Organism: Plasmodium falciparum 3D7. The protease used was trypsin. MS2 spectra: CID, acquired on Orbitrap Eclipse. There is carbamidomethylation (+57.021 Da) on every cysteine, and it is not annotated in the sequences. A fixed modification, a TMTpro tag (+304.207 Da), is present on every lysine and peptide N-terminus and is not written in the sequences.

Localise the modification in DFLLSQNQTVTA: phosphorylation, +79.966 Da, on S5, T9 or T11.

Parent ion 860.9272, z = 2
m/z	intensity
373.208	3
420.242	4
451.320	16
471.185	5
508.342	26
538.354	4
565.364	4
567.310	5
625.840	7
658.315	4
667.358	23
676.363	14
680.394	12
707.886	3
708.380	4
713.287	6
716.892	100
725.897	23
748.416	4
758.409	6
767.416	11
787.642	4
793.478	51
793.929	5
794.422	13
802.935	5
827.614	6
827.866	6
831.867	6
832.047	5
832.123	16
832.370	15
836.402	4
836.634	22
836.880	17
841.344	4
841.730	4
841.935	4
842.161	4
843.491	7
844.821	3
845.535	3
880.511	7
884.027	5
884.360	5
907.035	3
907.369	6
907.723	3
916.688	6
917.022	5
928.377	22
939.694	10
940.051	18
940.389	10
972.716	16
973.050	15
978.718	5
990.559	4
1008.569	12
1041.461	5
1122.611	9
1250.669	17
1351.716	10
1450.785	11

Putting the modification on T11 matches b9 at 1351.716 and b10 at 1450.785; putting it on T9 does not. The site that agrees with b6 at 1008.569, b8 at 1250.669 and b10 at 1450.785 is T11 and not S5. Modified at T11: DFLLSQNQTVT(ph)A.

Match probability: 0.98
Assignments: y4-H3PO4 (373.208), b1 (420.242), y4 (471.185), b2 (567.310), b3 (680.394), y6 (713.287), b4 (793.478), y7 (841.344), b5 (880.511), y8 (928.377), b6-H2O (990.559), b6 (1008.569), y9 (1041.461), b7 (1122.611), b8 (1250.669), b9 (1351.716), b10 (1450.785)